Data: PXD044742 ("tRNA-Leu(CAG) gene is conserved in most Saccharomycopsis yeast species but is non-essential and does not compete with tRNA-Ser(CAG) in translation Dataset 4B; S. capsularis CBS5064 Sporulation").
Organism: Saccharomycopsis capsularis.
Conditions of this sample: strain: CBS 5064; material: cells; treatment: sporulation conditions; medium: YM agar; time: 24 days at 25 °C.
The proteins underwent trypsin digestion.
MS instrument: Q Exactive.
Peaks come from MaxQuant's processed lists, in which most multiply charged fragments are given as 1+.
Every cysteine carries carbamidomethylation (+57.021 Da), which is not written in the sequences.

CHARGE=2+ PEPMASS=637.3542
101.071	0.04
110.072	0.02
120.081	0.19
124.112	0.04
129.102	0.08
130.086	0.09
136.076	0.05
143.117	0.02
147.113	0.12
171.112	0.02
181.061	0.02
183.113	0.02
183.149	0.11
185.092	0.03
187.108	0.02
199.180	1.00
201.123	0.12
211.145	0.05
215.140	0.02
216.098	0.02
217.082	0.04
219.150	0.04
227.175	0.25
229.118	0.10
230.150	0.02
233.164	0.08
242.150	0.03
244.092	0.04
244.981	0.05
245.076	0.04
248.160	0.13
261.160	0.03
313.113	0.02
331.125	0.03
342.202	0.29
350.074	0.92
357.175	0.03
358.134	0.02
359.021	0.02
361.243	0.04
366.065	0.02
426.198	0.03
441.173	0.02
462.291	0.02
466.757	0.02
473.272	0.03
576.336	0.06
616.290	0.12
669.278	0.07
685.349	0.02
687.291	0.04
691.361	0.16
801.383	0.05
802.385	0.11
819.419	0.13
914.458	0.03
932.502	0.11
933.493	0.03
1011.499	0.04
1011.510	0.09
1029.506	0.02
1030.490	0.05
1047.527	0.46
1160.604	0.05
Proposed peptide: IIDLQDNTITK - firm, 99%
Molecular formula: C55H96N14O20 | Calculated mass: 1272.6925 Da | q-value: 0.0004 | Source protein: GTPase-activating protein (DASC09_028610, A0AAV5QLS3) | Residues: 235-245 | Precursor neutral mass: 1272.694 Da | Order not fixed by the main ion series: none
Annotated peaks:
147.113: y1
248.160: y2
361.243: y3
462.291: y4
576.336: y5
691.361: y6
819.419: y7
932.502: y8
466.757: y8^2
1047.527: y9
1160.604: y10
227.175: b2
342.202: b3
129.102: y1-18
130.086: y1-17
230.150: y2-18
802.385: y7-17
199.180: a2
201.123: internal ID-28
215.140: internal TI
216.098: internal NT
229.118: internal ID
242.150: internal LQ
244.092: internal QD
313.113: internal DNT-18
331.125: internal DNT
357.175: internal DLQ
358.134: internal QDN
101.071: immonium Q